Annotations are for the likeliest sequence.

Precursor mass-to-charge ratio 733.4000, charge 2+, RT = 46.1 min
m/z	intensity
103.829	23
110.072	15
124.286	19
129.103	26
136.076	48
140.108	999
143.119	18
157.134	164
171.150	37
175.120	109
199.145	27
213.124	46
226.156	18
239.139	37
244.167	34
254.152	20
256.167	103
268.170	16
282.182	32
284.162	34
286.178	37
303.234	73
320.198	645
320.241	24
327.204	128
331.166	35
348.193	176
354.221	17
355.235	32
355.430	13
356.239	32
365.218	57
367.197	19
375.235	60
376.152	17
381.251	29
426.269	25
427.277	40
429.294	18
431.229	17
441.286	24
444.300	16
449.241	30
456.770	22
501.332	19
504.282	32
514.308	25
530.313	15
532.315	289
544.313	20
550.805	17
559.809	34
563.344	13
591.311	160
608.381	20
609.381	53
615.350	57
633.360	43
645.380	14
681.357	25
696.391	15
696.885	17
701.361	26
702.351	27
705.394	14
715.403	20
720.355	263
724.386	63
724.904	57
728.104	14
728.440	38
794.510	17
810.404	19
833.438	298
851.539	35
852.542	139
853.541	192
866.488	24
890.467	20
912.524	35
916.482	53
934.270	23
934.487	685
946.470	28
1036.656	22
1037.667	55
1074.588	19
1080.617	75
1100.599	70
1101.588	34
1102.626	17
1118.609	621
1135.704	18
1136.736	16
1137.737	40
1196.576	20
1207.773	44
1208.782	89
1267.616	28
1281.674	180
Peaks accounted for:
ion	m/z
y1	175.12
y3	375.24
y4	504.28
y5	591.31
y6	720.36
y7	833.44
y8	934.49
y9	1118.61
y9^2	559.81
y10	1281.67
b2	348.19
b3	532.32
b4	633.36
y6-18	702.35
y8-18	916.48
y9-18	1100.60
y9-17	1101.59
y9-18^2	550.81
b2-17	331.17
b3-18	514.31
b4-18	615.35
b5-18	728.44
b5-17^2	365.22
a1	157.13
a2	320.20
K[Propionyl]T internal	286.18
YK[Propionyl]T-18 internal	431.23
YK[Propionyl]T internal	449.24
immonium Y	136.08
Possible identities:
#1 K[Propionyl]YK[Propionyl]TIESETVR, probability 0.90
Molecular formula: C65H108N16O22; Theoretical neutral mass: 1464.7824 Da; Precursor error: +2.1 ppm; Backbone bonds with an ion: 9 of 10; From protein: Mitochondrial import inner membrane translocase subunit TIM44 (TIMM44, O43615); Protein's organism: Homo sapiens; Residues whose order the peaks leave open: T9-V10

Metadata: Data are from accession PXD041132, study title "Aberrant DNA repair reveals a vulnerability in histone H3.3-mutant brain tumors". The sample was sourced from Homo sapiens. The sample: strain: U2OS; material: cells (histone gel bands from total extract). Digestion of the proteins employed trypsin. How were the spectra acquired? On Q Exactive HF, using HCD.